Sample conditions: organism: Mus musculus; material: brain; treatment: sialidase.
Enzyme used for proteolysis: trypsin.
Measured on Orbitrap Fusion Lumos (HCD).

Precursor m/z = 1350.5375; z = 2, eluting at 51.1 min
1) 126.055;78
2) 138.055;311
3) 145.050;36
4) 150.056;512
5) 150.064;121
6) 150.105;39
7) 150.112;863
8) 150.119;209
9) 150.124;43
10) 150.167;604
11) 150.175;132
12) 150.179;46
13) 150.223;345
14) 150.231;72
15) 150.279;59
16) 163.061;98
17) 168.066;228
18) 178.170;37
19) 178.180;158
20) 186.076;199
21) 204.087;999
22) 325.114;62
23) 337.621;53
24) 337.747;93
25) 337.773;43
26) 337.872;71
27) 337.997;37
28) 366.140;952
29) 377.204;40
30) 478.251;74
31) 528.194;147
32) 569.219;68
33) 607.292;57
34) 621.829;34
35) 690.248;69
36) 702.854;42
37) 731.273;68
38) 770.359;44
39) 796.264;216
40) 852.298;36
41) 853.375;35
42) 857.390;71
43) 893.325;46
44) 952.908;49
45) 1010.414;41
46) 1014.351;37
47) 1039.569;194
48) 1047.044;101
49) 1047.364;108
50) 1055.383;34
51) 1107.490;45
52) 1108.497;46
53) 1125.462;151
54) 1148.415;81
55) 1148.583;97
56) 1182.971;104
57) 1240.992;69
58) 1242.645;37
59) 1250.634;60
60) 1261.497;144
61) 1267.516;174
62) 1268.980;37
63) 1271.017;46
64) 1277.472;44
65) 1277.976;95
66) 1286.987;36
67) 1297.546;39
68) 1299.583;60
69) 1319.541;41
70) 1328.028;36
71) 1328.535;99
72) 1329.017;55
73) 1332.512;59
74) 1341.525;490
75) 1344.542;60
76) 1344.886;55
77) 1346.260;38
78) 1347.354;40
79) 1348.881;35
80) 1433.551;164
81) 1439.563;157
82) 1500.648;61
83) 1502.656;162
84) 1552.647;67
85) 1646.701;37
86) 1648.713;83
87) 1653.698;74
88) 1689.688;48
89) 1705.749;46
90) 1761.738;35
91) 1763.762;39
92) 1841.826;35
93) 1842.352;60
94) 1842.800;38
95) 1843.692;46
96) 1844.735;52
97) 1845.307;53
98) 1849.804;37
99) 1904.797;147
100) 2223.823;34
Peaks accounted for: 377.204 is y3+, 478.251 is y4+, 607.292 is y5+, 770.359 is y6+, 796.264 is b7+, 857.390 is y7+, 952.908 is y17++, 1010.414 is y18++, 1047.364 is b10+, 1107.490 is y9+, 1108.497 is y9+ iso1, 1125.462 is y20++, 1148.415 is b11+, 1182.971 is y21++, 1261.497 is b12+, 1267.516 is y10+, 1277.472 is b23++, 1277.976 is b23++ iso1, 1341.525 is prec-H2O++, 1433.551 is b14+, 1439.563 is y12+, 1552.647 is y13+, 1653.698 is y14+, 1904.797 is y17+
Proposed peptide: GYDDTEDGGHTLGDC[Carbamidomethyl]SYSYETTEK, 0.98
Modifications: carbamidomethylation on C15 | Calculated mass: 2699.0453 Da | Explained intensity: 22% | Bond coverage: 15 of 23 | Protein match: Microtubule-associated protein 1B (Map1b, P14873) | Organism: Mus musculus